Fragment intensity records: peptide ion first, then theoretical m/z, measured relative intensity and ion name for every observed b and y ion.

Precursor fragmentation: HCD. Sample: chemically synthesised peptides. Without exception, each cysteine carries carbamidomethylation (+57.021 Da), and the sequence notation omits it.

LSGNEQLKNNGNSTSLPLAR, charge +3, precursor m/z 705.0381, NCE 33
mz=175.119 int=20 y1
mz=201.123 int=22 b2
mz=228.650 int=8 y4^2
mz=246.156 int=5 y2
mz=258.145 int=4 b3
mz=359.240 int=3 y3
mz=372.188 int=4 b4
mz=456.293 int=100 y4
mz=501.230 int=7 b5
mz=569.377 int=24 y5
mz=629.289 int=9 b6
mz=656.409 int=51 y6
mz=686.371 int=13 y13^2
mz=742.913 int=9 y14^2
mz=757.457 int=34 y7
mz=806.942 int=5 y15^2
mz=844.489 int=36 y8
mz=956.995 int=11 y18^2
mz=958.532 int=12 y9
mz=1000.511 int=17 y19^2
mz=1015.553 int=11 y10
mz=1129.596 int=8 y11
mz=1243.639 int=14 y12
mz=1371.734 int=4 y13

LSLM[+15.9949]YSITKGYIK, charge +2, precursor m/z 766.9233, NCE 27
mz=147.113 int=43 y1
mz=201.123 int=17 b2
mz=260.197 int=27 y2
mz=314.207 int=16 b3
mz=461.243 int=28 b4
mz=480.282 int=32 y4
mz=608.377 int=17 y5
mz=610.323 int=60 y10^2
mz=624.306 int=10 b5
mz=666.865 int=100 y11^2
mz=709.424 int=28 y6
mz=710.381 int=82 y12^2
mz=822.508 int=26 y7
mz=824.422 int=8 b7
mz=909.540 int=83 y8
mz=925.470 int=7 b8
mz=1053.565 int=8 b9
mz=1072.604 int=89 y9
mz=1110.586 int=9 b10
mz=1219.639 int=37 y10
mz=1273.650 int=29 b11
mz=1332.723 int=13 y11
mz=1386.734 int=21 b12

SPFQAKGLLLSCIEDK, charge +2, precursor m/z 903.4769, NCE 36
mz=147.113 int=54 y1
mz=185.092 int=73 b2
mz=262.140 int=99 y2
mz=332.160 int=73 b3
mz=391.182 int=56 y3
mz=460.219 int=50 b4
mz=504.266 int=21 y4
mz=531.256 int=63 b5
mz=664.297 int=60 y5
mz=751.329 int=91 y6
mz=829.457 int=47 b8
mz=864.413 int=60 y7
mz=942.541 int=16 b9
mz=977.497 int=27 y8
mz=1147.603 int=100 y10
mz=1275.698 int=46 y11
mz=1346.735 int=68 y12

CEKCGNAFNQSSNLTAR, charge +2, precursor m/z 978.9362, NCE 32
mz=175.119 int=17 y1
mz=290.081 int=56 b2
mz=347.204 int=15 y3
mz=578.206 int=20 b4
mz=748.395 int=46 y7
mz=749.271 int=11 b6
mz=834.400 int=80 y15^2
mz=876.453 int=36 y8
mz=990.496 int=72 y9
mz=1137.565 int=69 y10
mz=1208.602 int=53 y11
mz=1322.645 int=16 y12
mz=1379.666 int=100 y13
mz=1539.697 int=86 y14

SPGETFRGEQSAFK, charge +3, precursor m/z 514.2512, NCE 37
mz=147.113 int=41 y1
mz=183.113 int=1 y3^2
mz=185.092 int=19 b2
mz=242.114 int=6 b3
mz=294.181 int=39 y2
mz=365.218 int=5 y3
mz=371.156 int=1 b4
mz=452.250 int=7 y4
mz=535.275 int=4 y9^2
mz=545.252 int=11 b10^2
mz=580.309 int=3 y5
mz=585.799 int=20 y10^2
mz=650.320 int=14 y11^2
mz=678.831 int=100 y12^2
mz=727.357 int=10 y13^2
mz=766.373 int=6 y7
mz=961.437 int=2 b9

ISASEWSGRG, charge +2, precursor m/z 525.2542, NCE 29
mz=201.123 int=42 b2
mz=232.140 int=1 y2
mz=272.160 int=3 b3
mz=281.640 int=1 y5^2
mz=289.162 int=10 y3
mz=359.193 int=4 b4
mz=376.194 int=30 y4
mz=389.678 int=3 y7^2
mz=425.196 int=6 y8^2
mz=468.712 int=5 y9^2
mz=487.738 int=1 b9^2
mz=488.235 int=5 b5
mz=562.273 int=57 y5
mz=674.314 int=2 b6
mz=691.316 int=33 y6
mz=761.346 int=2 b7
mz=778.348 int=65 y7
mz=849.385 int=99 y8
mz=936.417 int=100 y9

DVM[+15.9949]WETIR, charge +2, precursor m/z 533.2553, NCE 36
mz=175.119 int=25 y1
mz=215.103 int=30 b2
mz=288.203 int=6 y2
mz=362.138 int=16 b3
mz=389.251 int=32 y3
mz=426.208 int=1 y6^2
mz=518.293 int=47 y4
mz=704.373 int=100 y5
mz=851.408 int=23 y6